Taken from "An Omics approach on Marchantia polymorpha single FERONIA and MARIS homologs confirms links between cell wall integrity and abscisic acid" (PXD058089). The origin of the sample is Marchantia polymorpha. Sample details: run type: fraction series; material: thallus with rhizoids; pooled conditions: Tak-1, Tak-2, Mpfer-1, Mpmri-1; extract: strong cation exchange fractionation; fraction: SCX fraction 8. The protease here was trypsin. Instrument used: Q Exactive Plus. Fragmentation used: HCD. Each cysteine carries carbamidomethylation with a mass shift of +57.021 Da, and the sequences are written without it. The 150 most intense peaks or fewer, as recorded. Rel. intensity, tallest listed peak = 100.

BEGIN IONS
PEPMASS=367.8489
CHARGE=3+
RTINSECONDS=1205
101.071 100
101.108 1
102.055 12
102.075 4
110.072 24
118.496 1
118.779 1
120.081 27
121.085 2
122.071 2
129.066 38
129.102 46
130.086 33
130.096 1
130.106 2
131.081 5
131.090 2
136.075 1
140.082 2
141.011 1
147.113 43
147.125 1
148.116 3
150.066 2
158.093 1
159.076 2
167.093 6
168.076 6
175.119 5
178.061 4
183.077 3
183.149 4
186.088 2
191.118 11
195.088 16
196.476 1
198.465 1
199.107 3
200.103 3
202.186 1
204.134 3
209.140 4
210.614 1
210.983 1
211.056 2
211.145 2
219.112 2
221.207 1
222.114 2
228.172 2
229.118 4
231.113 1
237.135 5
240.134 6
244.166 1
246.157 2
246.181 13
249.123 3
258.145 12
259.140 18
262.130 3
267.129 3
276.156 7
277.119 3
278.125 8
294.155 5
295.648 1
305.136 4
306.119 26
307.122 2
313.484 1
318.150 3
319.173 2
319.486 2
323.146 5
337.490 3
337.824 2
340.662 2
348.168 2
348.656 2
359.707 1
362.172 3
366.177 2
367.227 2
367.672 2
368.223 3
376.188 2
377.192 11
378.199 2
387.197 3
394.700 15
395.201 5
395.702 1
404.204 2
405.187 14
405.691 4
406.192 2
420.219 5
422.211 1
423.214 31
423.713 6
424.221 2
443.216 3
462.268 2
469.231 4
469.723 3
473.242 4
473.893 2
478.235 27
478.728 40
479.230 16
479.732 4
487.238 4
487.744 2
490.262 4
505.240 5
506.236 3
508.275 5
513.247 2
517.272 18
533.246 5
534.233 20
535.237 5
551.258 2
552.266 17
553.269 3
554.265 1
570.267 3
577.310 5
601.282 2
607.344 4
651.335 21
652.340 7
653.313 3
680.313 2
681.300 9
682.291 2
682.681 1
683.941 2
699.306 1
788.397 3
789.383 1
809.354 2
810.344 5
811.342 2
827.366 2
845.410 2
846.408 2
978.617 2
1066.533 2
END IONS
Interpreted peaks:
  147.113 y1+ +K
  276.156 y2+ +E
  552.266 y4+ +EF
  651.335 y5+ +V
  788.397 y6+ +H
  394.700 y6++
  845.410 y7+ +G
  423.214 y7++
  487.238 y8++ +Q
  129.066 b2+ +GA
  129.102 y1-H2O+
  130.086 y1-NH3+
  258.145 y2-H2O+
  478.235 y8-H2O++
  478.728 y8-NH3++
  533.246 b6-NH3+
  267.129 b6-NH3++
  809.354 b8-NH3+
  405.187 b8-NH3++
  101.071 a2+
  362.172 parent-NH3+++
  158.093 int QG-CO
  167.093 int GH-CO
  186.088 int QG
  195.088 int GH
  200.103 int AQ
  209.140 int HV-CO
  229.118 int VE
  237.135 int HV
  249.123 int EF-CO
  277.119 int EF
  294.155 int GHV
  323.146 int QGH
  348.168 int HVE-H2O
  366.177 int HVE
  376.188 int VEF
  513.247 int HVEF
  101.108 imm K
  102.055 imm E
  110.072 imm H
  120.081 imm F
  102.075 a2+ M+1
  121.085 imm F M+1
  130.106 y1-H2O+ M+1
  148.116 y1+ M+1
  395.201 y6++ M+1
  395.702 y6++ M+2
  405.691 b8-NH3++ M+1
  406.192 b8-NH3++ M+2
  423.713 y7++ M+1
  479.230 y8-NH3++ M+1
  479.732 y8-NH3++ M+2
  487.744 y8++ M+1
  553.269 y4+ M+1
  652.340 y5+ M+1
  846.408 y7+ M+1
Proposed peptide: GAQGHVEFEK
Probability correct: 99%
Molecular formula: C48H72N14O16
Theoretical neutral mass: 1100.5251 Da
Precursor mass error: -0.2 ppm
Measured neutral mass: 1100.525 Da